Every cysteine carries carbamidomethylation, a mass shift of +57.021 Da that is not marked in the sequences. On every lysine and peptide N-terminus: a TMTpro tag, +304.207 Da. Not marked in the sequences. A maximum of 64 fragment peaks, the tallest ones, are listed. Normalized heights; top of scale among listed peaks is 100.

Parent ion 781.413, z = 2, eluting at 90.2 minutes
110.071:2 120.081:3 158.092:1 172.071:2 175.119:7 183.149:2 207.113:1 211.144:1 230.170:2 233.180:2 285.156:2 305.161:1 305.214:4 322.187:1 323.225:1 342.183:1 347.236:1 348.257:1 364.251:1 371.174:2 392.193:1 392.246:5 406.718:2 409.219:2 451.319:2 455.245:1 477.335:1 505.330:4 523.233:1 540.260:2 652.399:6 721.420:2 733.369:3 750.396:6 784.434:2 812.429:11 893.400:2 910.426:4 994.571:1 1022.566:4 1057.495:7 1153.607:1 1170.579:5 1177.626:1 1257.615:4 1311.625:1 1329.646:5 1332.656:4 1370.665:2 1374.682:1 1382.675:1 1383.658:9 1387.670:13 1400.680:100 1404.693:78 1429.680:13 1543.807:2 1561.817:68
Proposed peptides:
1) SIFCPLMSFR - 0.99
Elemental formula: C65[13C]7H113N15[15N]2O17S2; Monoisotopic mass: 1560.8117 Da; Share of listed intensity explained: 37%; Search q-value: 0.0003; Source protein: WD repeat domain 13 (Wdr13, G3V6Q3); Protein positions: 410-419; Observed mass: 1560.811 Da; Residues the ladder does not order: P5-L6
Assigned peaks: 175.119 is y1 +R, 322.187 is y2 +F, 409.219 is y3 +S, 540.260 is y4 +M, 750.396 is y6 +PL, 910.426 is y7 +C, 1057.495 is y8 +F, 1170.579 is y9 +I, 392.246 is b1 +S, 505.330 is b2 +I, 652.399 is b3 +F, 812.429 is b4 +C, 1022.566 is b6 +PL, 1153.607 is b7 +M, 158.092 is y1-NH3, 305.161 is y2-NH3, 392.193 is y3-NH3, 523.233 is y4-NH3, 733.369 is y6-NH3, 893.400 is y7-NH3, 364.251 is a1, 477.335 is a2, 784.434 is a4, 994.571 is a6, 1561.817 is precursor, 120.081 is Imm-F, 305.214 is tag ion

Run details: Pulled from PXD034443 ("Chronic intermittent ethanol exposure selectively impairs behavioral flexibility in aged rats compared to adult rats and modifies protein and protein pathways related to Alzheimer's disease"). Organism(s): Rattus norvegicus. Conditions of this sample: material: hippocampus; time: aged (70 weeks old at start); tmt mix: ethanol gavage and water gavage rats; fraction: 2. Proteolysis was carried out with trypsin. For these measurements the instrument was Q Exactive HF.